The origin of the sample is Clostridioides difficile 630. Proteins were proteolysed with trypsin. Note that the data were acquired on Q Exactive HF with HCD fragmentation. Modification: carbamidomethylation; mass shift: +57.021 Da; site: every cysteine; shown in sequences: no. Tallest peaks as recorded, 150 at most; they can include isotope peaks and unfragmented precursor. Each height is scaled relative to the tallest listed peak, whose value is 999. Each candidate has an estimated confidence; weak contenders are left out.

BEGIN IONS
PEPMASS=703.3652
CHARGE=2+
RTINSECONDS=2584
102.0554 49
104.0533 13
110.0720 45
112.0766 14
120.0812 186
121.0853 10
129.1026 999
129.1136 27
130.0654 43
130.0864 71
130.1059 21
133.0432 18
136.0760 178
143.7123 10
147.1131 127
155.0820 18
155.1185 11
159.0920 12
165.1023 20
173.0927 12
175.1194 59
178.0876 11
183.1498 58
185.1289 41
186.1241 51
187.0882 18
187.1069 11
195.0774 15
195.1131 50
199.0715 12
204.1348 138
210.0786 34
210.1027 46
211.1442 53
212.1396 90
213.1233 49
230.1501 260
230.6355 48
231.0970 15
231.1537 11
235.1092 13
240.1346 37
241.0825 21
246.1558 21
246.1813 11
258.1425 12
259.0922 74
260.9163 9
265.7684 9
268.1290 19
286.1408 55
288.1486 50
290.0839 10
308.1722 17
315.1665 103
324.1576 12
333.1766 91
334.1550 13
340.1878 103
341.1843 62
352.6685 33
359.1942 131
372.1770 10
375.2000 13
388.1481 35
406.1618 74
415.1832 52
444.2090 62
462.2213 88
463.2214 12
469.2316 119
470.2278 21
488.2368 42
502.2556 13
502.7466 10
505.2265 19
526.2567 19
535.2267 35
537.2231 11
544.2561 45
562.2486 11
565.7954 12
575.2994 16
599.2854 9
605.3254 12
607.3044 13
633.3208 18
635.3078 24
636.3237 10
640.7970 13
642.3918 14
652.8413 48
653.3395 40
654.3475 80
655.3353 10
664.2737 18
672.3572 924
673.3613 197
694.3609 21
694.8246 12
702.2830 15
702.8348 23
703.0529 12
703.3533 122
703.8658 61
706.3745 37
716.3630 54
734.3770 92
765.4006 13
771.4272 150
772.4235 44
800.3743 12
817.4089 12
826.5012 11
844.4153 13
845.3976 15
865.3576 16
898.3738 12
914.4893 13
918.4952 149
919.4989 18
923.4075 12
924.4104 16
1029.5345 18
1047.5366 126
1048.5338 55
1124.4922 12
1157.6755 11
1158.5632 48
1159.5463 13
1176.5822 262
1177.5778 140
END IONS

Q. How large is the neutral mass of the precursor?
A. The m/z less the proton mass (1.00728), all multiplied by 2, is 1404.716 Da.

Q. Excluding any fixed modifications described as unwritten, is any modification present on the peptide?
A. No reportable modification.

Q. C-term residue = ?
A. K, lysine.

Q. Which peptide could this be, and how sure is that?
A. {"TKEEFVPLEEGK": "99%"}

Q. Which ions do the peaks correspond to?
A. y1-H2O (129.1026) | y6 (672.3572) | y10 (1176.5822) | b2 (230.1501) | y6 13C (673.3613) | immonium F (120.0812) | y7 (771.4272) | y8 (918.4952) | y10 13C (1177.5778) | y2 (204.1348) | b3 (359.1942) | y1 (147.1131) | y9 (1047.5366) | internal PLEE (469.2316) | internal PLE (340.1878) | y3-H2O (315.1665) | b6 (734.3770) | y3 (333.1766) | b2-H2O (212.1396) | y4 (462.2213) | y6-H2O (654.3475) | internal EE (259.0922) | internal EEF (406.1618) | y1-NH3 (130.0864) | y4-H2O (444.2090) | b3-H2O (341.1843) | internal PL-CO (183.1498) | y9 13C (1048.5338) | b6-H2O (716.3630) | internal PL (211.1442) | y2-H2O (186.1241) | immonium E (102.0554) | b2-NH3 (213.1233) | y10-H2O (1158.5632) | y11++ (652.8413) | y7 13C (772.4235) | b4 (488.2368) | y11++ 13C (653.3395) | a6 (706.3745) | internal EEF-H2O (388.1481) | b5 (635.3078) | internal EE-H2O (241.0825) | b4-H2O (470.2278) | p-H2O++ (694.3609) | internal EEFV (505.2265) | y9-H2O (1029.5345) | y8 13C (919.4989) | y5 (575.2994) | internal EE-CO (231.0970) | y10-NH3 (1159.5463) | y4 13C (463.2214) | b2 13C (231.1537) | y2-NH3 (187.1069) | immonium F 13C (121.0853) | y6-NH3 (655.3353) | internal LEE (372.1770)